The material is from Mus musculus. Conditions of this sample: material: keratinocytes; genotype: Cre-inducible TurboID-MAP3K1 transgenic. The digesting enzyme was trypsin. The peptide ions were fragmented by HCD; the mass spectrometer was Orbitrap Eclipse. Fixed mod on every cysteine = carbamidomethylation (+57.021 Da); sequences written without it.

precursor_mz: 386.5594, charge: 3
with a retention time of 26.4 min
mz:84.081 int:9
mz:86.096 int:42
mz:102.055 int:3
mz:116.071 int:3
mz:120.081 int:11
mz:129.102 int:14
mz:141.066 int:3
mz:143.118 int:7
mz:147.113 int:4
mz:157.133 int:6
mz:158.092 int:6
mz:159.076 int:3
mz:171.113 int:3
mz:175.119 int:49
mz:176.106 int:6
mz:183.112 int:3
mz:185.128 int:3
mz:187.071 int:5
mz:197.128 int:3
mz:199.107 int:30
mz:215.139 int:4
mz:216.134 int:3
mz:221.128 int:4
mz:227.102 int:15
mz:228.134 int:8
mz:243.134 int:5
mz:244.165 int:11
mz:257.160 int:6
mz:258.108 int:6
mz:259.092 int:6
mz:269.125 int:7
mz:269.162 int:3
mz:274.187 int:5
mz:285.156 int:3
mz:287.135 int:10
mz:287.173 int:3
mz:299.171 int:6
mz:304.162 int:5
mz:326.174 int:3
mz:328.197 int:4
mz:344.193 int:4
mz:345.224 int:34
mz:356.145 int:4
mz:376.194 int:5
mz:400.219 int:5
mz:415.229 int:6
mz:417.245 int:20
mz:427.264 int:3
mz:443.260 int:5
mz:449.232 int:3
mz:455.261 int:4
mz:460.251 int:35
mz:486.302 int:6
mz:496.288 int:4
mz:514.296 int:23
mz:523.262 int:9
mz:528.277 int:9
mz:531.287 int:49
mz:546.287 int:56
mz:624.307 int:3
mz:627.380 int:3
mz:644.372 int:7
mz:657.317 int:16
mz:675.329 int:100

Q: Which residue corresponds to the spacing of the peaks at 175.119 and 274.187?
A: The residue matching the gap of 99.068 is valine (V), residue mass 99.068.

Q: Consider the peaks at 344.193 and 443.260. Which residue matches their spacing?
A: Gap of 99.067 observed, consistent with residue mass 99.068 for valine (V).

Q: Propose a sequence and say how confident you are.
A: SKGAVAIADAVR (near certain, 98%)

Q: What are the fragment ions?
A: 175.119 -> y1 +R, 274.187 -> y2 +V, 345.224 -> y3 +A, 460.251 -> y4 +D, 531.287 -> y5 +A, 644.372 -> y6 +I, 216.134 -> b2 +SK, 344.193 -> b4 +GA, 443.260 -> b5 +V, 514.296 -> b6 +A, 627.380 -> b7 +I, 158.092 -> y1-NH3, 257.160 -> y2-NH3, 328.197 -> y3-NH3, 199.107 -> b2-NH3, 496.288 -> b6-H2O, 486.302 -> a6, 143.118 -> int AV-CO, 157.133 -> int AI-CO, 159.076 -> int AD-CO, 171.113 -> int AV, 185.128 -> int AI, 187.071 -> int AD, 228.134 -> int GAV, 258.108 -> int ADA, 299.171 -> int GAVA, 84.081 -> K-NH3 immonium, 86.096 -> L/I immonium